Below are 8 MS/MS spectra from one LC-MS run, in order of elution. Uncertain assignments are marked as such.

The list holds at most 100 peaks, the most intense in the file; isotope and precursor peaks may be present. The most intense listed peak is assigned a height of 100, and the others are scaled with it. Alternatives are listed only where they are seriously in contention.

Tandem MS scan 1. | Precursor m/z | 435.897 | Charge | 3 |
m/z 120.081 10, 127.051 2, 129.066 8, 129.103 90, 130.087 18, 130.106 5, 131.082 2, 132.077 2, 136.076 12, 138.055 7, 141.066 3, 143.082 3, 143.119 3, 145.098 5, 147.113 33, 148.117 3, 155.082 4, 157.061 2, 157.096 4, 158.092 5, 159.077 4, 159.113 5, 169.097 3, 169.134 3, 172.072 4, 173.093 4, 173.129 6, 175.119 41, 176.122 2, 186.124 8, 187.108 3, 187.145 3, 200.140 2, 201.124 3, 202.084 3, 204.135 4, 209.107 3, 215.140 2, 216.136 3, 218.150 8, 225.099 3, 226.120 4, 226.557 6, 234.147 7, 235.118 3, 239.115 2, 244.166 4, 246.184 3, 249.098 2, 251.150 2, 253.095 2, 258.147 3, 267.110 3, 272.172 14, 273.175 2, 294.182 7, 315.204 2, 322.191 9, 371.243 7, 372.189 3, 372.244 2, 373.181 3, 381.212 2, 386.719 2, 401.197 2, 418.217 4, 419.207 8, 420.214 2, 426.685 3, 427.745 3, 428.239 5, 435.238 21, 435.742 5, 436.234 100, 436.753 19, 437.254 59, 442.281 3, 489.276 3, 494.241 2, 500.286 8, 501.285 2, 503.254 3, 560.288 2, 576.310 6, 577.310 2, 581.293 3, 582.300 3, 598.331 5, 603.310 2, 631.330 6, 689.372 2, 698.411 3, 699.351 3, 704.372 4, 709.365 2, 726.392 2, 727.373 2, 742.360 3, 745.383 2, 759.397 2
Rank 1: SNSVTITNEKGR
Assignment confidence: 55%
Also possible: another sequence or form, 45%
Annotated peaks:
- y1, 175.119
- y4, 489.276
- y5, 603.310
- y6, 704.372
- b2, 202.084
- y1-NH3, 158.092
- y9-H2O^2, 500.286
- y1+i, 176.122

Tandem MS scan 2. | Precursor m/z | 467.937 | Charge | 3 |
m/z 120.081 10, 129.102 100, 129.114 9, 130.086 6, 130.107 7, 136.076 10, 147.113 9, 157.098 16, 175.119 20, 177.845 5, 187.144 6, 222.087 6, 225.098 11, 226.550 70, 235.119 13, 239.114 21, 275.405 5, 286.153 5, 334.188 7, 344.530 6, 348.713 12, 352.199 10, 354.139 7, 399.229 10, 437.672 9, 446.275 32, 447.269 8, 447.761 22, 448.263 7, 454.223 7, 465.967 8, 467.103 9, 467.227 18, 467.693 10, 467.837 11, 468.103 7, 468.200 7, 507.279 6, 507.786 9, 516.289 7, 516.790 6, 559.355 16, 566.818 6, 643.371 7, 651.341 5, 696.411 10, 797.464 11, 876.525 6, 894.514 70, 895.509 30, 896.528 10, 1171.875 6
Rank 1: GVLTHPTHIASLR
Assignment confidence: 99%
Also possible: none close
Molecular formula: C62H104N20O17
Theoretical neutral mass: 1400.7888 Da
Annotated peaks:
- y1, 175.119
- y4, 446.275
- y5, 559.355
- y6, 696.411
- y6^2, 348.713
- y7, 797.464
- y7^2, 399.229
- y8, 894.514
- y8^2, 447.761
- y9^2, 516.289
- y10^2, 566.818
- b2, 157.098
- y9-H2O^2, 507.279
- y9-NH3^2, 507.786
- a2, 129.102
- internal HP, 235.119
- internal TH, 239.114
- internal LTH-H2O, 334.188
- internal LTH, 352.199
- Imm-R, 129.114
- a2+i, 130.107
- y8^2+i, 448.263
- y9^2+i, 516.790

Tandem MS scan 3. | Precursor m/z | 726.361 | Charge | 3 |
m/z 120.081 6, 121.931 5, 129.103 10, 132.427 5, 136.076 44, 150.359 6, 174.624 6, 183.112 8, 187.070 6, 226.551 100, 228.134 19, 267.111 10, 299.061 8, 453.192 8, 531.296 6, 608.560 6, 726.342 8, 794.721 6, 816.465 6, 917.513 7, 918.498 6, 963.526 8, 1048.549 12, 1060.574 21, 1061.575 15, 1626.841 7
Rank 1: EHWVVTDVYMDSVNNKLK
Assignment confidence: 60%
Also possible: another sequence or form, 40%
Annotated peaks:
- y8, 917.513
- y9, 1048.549
- b2, 267.111
- b3, 453.192
- y1-H2O, 129.103
- Imm-Y, 136.076

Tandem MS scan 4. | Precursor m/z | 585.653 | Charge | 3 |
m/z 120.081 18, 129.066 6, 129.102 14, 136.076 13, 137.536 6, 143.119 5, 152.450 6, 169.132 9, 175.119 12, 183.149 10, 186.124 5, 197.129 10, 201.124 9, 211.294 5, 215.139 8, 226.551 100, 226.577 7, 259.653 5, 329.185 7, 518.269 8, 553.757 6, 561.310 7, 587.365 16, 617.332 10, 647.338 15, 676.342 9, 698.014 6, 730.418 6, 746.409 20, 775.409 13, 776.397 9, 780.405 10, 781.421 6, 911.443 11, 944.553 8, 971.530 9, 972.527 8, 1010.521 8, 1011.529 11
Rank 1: EVGKDVGVPVVDVWTR
Assignment confidence: 90%
Also possible: none close
Molecular formula: C79H127N21O24
Theoretical neutral mass: 1753.9363 Da
Annotated peaks:
- y1, 175.119
- y4, 561.310
- y5, 676.342
- y6, 775.409
- y8, 971.530
- a2, 201.124
- y8+i, 972.527
Apparently also in the isolation window: LLTLLVGATNR, 2+, precursor 585.86. Ions: y5 518.269, y6 617.332, y7 730.418, y9 944.553

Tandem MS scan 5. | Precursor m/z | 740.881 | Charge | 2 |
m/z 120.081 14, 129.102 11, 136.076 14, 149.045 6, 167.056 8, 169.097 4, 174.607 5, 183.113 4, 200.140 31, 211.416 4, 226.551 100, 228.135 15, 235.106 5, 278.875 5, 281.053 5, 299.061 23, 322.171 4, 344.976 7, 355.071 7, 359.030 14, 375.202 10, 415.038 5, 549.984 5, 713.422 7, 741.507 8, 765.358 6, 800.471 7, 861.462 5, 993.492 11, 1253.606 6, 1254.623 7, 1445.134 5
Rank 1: NIFIDITATDETK
Assignment confidence: 90%
Also possible: none close
Molecular formula: C65H105N15O24
Theoretical neutral mass: 1479.7457 Da
Annotated peaks:
- y7, 765.358
- y9, 993.492
- y11, 1253.606
- b2, 228.135
- b3, 375.202
- y1-H2O, 129.102
- a2, 200.140
- Imm-F, 120.081

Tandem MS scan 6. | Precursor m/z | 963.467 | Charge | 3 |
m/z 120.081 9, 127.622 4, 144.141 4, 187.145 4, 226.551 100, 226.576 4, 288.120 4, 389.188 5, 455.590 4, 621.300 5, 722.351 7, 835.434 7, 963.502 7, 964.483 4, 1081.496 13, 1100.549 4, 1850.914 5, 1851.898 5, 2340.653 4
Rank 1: ESAFSTSISKPETDLTIDMLTSNSWK
Assignment confidence: 60%
Also possible: another sequence or form, 40%
Annotated peaks:
- y5, 621.300
- y6, 722.351
- y7, 835.434
- y9, 1081.496
- y16, 1850.914
- b3, 288.120
- Imm-F, 120.081

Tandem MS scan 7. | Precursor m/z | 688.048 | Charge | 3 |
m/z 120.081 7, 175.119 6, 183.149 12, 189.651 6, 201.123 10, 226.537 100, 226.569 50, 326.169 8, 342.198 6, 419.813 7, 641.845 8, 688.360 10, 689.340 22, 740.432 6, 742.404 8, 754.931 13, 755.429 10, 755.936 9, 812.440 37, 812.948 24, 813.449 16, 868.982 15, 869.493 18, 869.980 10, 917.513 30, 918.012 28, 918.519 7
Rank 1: IDPLDLLQREEVAALNPR
Assignment confidence: 90%
Also possible: none close
Molecular formula: C90H152N26O29
Theoretical neutral mass: 2061.1219 Da
Annotated peaks:
- y1, 175.119
- y7, 740.432
- y11^2, 641.845
- y13^2, 754.931
- y14^2, 812.440
- y15^2, 868.982
- y16^2, 917.513
- b3, 326.169
- a2, 201.123
- internal LDL, 342.198
- y13^2+i, 755.429
- y13^2+2i, 755.936
- y14^2+i, 812.948
- y14^2+2i, 813.449
- y16^2+i, 918.012
- y16^2+2i, 918.519

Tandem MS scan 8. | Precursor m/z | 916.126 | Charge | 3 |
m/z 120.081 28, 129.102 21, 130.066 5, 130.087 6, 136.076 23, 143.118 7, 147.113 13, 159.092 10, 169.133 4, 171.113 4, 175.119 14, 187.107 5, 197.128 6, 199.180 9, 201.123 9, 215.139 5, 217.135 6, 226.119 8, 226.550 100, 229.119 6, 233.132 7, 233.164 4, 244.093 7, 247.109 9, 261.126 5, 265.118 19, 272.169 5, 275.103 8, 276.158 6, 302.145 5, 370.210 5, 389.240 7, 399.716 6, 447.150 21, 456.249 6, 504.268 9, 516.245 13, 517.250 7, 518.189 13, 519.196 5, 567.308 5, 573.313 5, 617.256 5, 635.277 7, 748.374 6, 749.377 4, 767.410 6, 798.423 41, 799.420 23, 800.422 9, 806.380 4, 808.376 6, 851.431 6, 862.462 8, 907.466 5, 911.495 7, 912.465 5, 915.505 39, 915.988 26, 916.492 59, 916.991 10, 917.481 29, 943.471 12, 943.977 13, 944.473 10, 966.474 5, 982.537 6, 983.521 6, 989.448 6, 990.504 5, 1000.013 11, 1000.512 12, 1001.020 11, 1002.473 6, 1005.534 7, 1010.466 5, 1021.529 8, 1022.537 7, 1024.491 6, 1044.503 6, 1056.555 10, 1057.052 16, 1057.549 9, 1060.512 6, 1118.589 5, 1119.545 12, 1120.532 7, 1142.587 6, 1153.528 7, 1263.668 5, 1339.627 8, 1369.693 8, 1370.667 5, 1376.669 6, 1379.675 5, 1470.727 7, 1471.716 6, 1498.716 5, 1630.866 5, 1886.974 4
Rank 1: EYGDAVIIGASSLTHIEQNMIDLEK
Assignment confidence: 90%
Also possible: none close
Molecular formula: C119H192N30O42S
Theoretical neutral mass: 2745.3531 Da
Annotated peaks:
- y1, 147.113
- y2, 276.158
- y3, 389.240
- y4, 504.268
- y8, 990.504
- y9, 1119.545
- y11, 1369.693
- y12, 1470.727
- y17^2, 943.471
- y18^2, 1000.013
- y19^2, 1056.555
- b6, 635.277
- y1-H2O, 129.102
- y1-NH3, 130.087
- y2-NH3^2, 130.066
- b2-H2O, 275.103
- b4-H2O, 447.150
- b5-H2O, 518.189
- b6-H2O, 617.256
- a2, 265.118
- internal GDA, 244.093
- Imm-Y, 136.076
- b5-H2O+i, 519.196
- y17^2+i, 943.977
- y17^2+2i, 944.473
- y18^2+i, 1000.512
- y18^2+2i, 1001.020
- y19^2+i, 1057.052
- y19^2+2i, 1057.549

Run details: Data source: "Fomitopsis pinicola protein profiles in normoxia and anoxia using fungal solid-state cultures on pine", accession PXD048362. Sample source (organism): Fomitopsis pinicola. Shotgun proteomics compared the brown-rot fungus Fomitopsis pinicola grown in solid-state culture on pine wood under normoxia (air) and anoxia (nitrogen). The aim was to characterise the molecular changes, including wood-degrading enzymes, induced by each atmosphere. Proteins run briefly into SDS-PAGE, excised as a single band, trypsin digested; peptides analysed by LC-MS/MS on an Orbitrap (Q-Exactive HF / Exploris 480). The proteins had been digested by trypsin. The measurements were made on Orbitrap Exploris 480.